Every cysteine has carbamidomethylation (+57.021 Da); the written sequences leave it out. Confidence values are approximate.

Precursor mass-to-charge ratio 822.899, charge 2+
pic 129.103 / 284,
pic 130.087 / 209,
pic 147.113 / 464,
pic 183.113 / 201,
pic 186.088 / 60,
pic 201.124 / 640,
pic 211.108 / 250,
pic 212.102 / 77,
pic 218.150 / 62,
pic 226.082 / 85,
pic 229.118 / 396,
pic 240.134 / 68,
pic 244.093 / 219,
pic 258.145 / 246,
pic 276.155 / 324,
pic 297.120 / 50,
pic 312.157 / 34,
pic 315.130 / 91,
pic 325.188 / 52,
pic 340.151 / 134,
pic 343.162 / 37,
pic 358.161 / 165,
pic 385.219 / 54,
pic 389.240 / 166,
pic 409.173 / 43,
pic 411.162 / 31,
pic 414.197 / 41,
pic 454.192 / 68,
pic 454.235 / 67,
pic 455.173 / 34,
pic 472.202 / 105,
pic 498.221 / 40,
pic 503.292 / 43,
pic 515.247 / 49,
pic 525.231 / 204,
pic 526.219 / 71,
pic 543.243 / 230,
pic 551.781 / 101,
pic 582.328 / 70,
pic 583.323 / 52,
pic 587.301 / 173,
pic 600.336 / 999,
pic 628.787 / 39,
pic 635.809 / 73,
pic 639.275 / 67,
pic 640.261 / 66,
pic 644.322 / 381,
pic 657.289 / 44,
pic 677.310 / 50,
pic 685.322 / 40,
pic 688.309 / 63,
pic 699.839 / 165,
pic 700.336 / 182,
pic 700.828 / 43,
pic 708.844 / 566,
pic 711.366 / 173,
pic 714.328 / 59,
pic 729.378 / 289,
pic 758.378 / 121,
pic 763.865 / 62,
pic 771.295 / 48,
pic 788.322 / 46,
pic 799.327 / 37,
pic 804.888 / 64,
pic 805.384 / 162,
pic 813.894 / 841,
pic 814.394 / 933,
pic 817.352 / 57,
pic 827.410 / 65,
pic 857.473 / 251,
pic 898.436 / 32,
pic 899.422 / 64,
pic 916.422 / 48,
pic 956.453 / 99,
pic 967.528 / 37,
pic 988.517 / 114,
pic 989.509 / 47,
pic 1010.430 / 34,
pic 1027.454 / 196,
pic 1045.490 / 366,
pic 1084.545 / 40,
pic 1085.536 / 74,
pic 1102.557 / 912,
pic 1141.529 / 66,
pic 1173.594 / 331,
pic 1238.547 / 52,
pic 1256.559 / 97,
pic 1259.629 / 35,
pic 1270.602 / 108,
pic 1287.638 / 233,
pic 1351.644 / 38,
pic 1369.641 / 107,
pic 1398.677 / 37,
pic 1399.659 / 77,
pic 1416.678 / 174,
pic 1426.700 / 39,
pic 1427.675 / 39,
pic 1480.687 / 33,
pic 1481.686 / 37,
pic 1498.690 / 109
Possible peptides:
- EVENAGGMKEPNLEK - firm
Modified residues: none; Formula: C68H113N19O26S; Theoretical neutral mass: 1643.7825 Da; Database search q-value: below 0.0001; Source protein: ABC transporter substrate-binding protein (GPY51_13935, A0A6L9JQ15); Protein positions: 98-112
Fragment annotation:
600.34  y5
814.39  p-NH3^2+
1102.56  y10
813.89  p-H2O^2+
201.12  a2
708.84  y13^2+
147.11  y1
229.12  b2
644.32  y12^2+
1173.59  y11
276.16  y2
729.38  y6
129.10  y1-H2O
857.47  y7
211.11  b2-H2O
258.15  y2-H2O
1287.64  y12
543.24  b5
244.09  internal EN
130.09  y1-NH3
525.23  b5-H2O
1027.45  b10-H2O
700.34  y13-NH3^2+
1416.68  y13
587.30  y11^2+
711.37  y6-H2O
389.24  y3
358.16  b3
699.84  y13-H2O^2+
340.15  b3-H2O
758.38  y14^2+
988.52  y8
1498.69  b14
1270.60  y12-NH3
1369.64  b13
472.20  b4
551.78  y10^2+
1256.56  b12
315.13  internal ENA
226.08  internal EN-H2O
1399.66  y13-NH3
212.10  internal PN
1085.54  y10-NH3
635.81  y12-NH3^2+
526.22  b5-NH3
582.33  y5-H2O
454.19  b4-H2O
639.28  b7-H2O
454.24  internal EPNL
640.26  b7-NH3
186.09  internal NA
583.32  y5-H2O M+1
325.19  internal PNL
1238.55  b12-H2O
297.12  internal ENA-H2O
515.25  a5
771.30  b8-NH3
916.42  b9
989.51  y8 M+1
788.32  b8
657.29  b7
700.83  y13-NH3^2+ M+1
414.20  internal VENA
1084.55  y10-H2O
685.32  b13^2+
628.79  b12^2+
1351.64  b13-H2O
1481.69  b14-H2O M+1
343.16  internal VEN
1398.68  y13-H2O
455.17  b4-NH3
1480.69  b14-H2O

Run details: The sample was taken from Photorhabdus laumondii. Cleavage enzyme: trypsin. Instrument = Q Exactive.